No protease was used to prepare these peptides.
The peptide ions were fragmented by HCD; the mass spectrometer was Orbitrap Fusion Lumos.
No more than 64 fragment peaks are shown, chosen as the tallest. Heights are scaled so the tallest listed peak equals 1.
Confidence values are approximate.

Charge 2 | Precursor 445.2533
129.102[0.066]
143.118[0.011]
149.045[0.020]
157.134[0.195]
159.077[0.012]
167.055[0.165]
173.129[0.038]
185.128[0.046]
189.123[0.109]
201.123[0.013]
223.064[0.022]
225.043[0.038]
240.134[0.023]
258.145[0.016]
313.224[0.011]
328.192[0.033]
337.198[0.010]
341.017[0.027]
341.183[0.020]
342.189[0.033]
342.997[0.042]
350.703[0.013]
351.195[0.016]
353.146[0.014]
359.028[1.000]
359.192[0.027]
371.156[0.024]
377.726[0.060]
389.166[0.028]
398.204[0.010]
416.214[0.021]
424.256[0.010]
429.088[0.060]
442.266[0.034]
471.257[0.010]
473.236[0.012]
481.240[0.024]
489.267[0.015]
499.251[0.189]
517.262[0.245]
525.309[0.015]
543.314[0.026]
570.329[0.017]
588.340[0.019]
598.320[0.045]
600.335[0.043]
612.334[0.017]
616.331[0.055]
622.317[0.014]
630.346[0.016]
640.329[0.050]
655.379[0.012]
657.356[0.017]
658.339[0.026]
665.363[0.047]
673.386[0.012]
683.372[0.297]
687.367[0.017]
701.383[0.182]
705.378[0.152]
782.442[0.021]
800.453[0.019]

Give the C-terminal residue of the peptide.
A, alanine.

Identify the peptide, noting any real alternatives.
AIKETGTVA - 99%

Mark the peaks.
* 683.372 = b7-H2O
* 157.134 = a2
* 701.383 = b7
* 705.378 = y7
* 189.123 = y2
* 185.128 = b2
* 600.335 = b6
* 442.266 = b4
* 342.189 = b7-H2O++
* 389.166 = int ETGT
* 359.192 = int KET
* 543.314 = b5
* 240.134 = int GTV-H2O
* 782.442 = b8-H2O
* 416.214 = int KETG
* 341.183 = int KET-H2O
* 800.453 = b8
* 687.367 = y7-H2O
* 258.145 = int GTV
* 351.195 = b7++
* 673.386 = a7
* 313.224 = b3
* 424.256 = b4-H2O

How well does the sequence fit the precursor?
m/z (calc) = 445.2531; error = +0.4 ppm.

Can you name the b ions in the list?
b2, b3, b4, b5, b6, b7 and b8.

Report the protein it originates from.
G-protein coupled receptor-associated sorting protein 1 (GPRASP1, Q5JY77), residues 947 to 955.

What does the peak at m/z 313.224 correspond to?
The peak at m/z 313.224 is b3: the first 3 residues (AIK), charge 1+.